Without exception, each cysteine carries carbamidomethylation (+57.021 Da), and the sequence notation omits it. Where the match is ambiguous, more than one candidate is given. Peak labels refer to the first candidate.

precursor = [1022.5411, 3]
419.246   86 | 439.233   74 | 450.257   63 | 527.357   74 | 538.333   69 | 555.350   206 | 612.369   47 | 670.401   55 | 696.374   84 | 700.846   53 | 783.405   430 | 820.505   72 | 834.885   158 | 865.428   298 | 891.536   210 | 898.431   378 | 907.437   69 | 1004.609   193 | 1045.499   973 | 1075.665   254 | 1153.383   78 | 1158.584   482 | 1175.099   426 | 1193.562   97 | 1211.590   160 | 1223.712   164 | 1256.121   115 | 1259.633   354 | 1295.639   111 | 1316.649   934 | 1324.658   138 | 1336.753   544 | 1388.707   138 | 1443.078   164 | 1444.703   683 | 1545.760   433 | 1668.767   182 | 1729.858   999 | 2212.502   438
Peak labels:
439.233 → y3
696.374 → y6
783.405 → y7
898.431 → y8
1045.499 → y9
1158.584 → y10
1259.633 → y11
1316.649 → y12
1444.703 → y14
1545.760 → y15
1729.858 → y17
865.428 → y17++
1256.121 → y25++
555.350 → b5
820.505 → b8
891.536 → b9
1004.609 → b10
1075.665 → b11
538.333 → b11++
1336.753 → b13
527.357 → a5
Peptide matches:
#1 KVVDLPPAAIAFNPSTGAGTIFDSGTVYTR, probability 0.99
Modified residues: none
Elemental formula: C139H217N35O43
Cleavages seen: 16 of 29
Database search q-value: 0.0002
Observed mass: 3064.601 Da
Residues whose order the peaks leave open: K1-L5, P6-A8, F12-N13, P14-S15, G17-A18, G25-V27, Y28-R30

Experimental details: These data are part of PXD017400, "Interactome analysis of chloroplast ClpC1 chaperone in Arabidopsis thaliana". The sample was obtained from Arabidopsis thaliana. Strep-Tactin XT affinity purification, SDS-PAGE, 6 gel slices per lane, in-gel trypsin digestion, nanoLC C18 100 min gradient, Q Exactive data-dependent MS/MS. Recorded for this sample: material: rosette leaf, StrepTactin affinity eluate. Cleavage enzyme: trypsin. Spectra from Q Exactive.